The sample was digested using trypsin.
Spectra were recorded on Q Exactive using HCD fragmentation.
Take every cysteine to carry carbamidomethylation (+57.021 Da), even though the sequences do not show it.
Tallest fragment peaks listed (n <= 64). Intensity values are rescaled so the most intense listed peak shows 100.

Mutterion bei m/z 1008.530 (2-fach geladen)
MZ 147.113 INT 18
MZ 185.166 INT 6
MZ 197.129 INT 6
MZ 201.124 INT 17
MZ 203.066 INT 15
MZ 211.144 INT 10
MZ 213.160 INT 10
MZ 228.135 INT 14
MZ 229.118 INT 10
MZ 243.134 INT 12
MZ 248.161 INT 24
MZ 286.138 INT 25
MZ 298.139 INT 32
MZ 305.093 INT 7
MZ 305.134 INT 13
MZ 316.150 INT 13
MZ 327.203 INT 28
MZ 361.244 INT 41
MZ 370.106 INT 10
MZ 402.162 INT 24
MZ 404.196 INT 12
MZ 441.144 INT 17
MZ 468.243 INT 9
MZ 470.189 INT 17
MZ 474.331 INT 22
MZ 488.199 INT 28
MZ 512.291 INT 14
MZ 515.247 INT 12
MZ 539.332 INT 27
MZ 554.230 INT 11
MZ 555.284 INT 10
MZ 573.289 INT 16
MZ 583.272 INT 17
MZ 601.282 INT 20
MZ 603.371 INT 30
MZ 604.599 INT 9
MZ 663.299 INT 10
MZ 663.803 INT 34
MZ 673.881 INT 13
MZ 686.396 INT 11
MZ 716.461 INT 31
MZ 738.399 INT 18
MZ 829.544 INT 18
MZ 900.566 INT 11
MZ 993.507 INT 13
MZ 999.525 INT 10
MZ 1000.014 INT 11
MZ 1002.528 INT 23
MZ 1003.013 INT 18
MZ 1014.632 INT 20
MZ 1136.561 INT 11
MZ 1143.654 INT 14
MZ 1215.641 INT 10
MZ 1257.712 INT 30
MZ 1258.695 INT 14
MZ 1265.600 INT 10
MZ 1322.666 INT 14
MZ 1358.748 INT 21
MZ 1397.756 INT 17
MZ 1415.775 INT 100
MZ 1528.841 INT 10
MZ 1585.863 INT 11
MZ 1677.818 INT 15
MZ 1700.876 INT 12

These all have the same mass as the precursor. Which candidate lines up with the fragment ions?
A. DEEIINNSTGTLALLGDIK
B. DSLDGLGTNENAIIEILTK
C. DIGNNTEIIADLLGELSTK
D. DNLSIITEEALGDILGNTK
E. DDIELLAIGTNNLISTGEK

Final answer: B, DSLDGLGTNENAIIEILTK. Count the b and y ions that match: 1 for A, 20 for B, 4 for C, 2 for D and 1 for E.

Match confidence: 0.99
Peak assignments: 1415.775 -> y13+; 361.244 -> y3+; 298.139 -> b3-H2O+; 716.461 -> y6+; 1257.712 -> y11+; 603.371 -> y5+; 488.199 -> b5+; 286.138 -> int(LDG); 248.161 -> y2+; 402.162 -> int(GTNE); 474.331 -> y4+; 1358.748 -> y12+; 1014.632 -> y9+; 601.282 -> b6+; 829.544 -> y7+; 147.113 -> y1+; 1397.756 -> y13-H2O+; 470.189 -> b5-H2O+; 201.124 -> int(SL); 583.272 -> b6-H2O+; 573.289 -> a6+; 203.066 -> b2+; 1143.654 -> y10+; 228.135 -> int(GLG); 316.150 -> b3+; 243.134 -> int(IE); 1700.876 -> y16+; 1000.014 -> precursor-NH3++; 1585.863 -> y15+; 900.566 -> y8+; 1528.841 -> y14+; 999.525 -> precursor-H2O++; 229.118 -> int(LD)